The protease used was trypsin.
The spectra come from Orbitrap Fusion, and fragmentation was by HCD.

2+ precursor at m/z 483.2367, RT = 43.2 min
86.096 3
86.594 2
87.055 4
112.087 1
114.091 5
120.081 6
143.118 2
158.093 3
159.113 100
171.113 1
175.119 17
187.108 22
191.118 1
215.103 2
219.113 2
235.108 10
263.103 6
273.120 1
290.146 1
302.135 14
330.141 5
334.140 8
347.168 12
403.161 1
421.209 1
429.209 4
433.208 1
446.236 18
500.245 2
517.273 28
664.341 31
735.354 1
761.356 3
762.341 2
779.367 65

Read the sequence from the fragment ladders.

The 2+ precursor at m/z 483.2367 corresponds to a neutral mass of 964.459 Da.

Start at 19.018 (water plus a proton) and follow the y series from the C-terminus:
y1 175.119: +156.101 = R
y2 290.146: +115.027 = D
y3 347.168: +57.022 = G
y4 446.236: +99.068 = V
y5 517.273: +71.037 = A
y6 664.341: +147.068 = F
y7 779.367: +115.026 = D
From: last y ion; to: whole peptide (MH+); difference: 186.10 = maybe W, or S + V; order not shown

b series (read from the N-terminus; start 1.007, a proton):
b2 187.108: +186.101 = maybe S + V; order not shown
b3 302.135: +115.027 = D

Together the steps give [gap 186.101]DFAVGDR, with each open stretch written as its mass.

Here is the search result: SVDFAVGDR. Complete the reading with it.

186.101 Da is SV, whose residues add up to 186.100.
Its calculated mass is 964.461 Da, and the precursor gives 964.459.

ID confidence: very strong, 99%
Ion assignments: 159.113 (a2) | 779.367 (y7) | 664.341 (y6) | 517.273 (y5) | 187.108 (b2) | 446.236 (y4) | 175.119 (y1) | 302.135 (b3) | 347.168 (y3) | 235.108 (internal DF-CO) | 334.140 (internal DFA) | 263.103 (internal DF) | 120.081 (immonium F) | 330.141 (y3-NH3) | 429.209 (y4-NH3) | 158.093 (y1-NH3) | 761.356 (y7-H2O) | 219.113 (internal FA) | 143.118 (internal AV-CO) | 500.245 (y5-NH3) | 762.341 (y7-NH3) | 215.103 (internal VD) | 273.120 (y2-NH3) | 290.146 (y2) | 433.208 (internal VDFA) | 191.118 (internal FA-CO) | 112.087 (immonium R-NH3) | 171.113 (internal AV)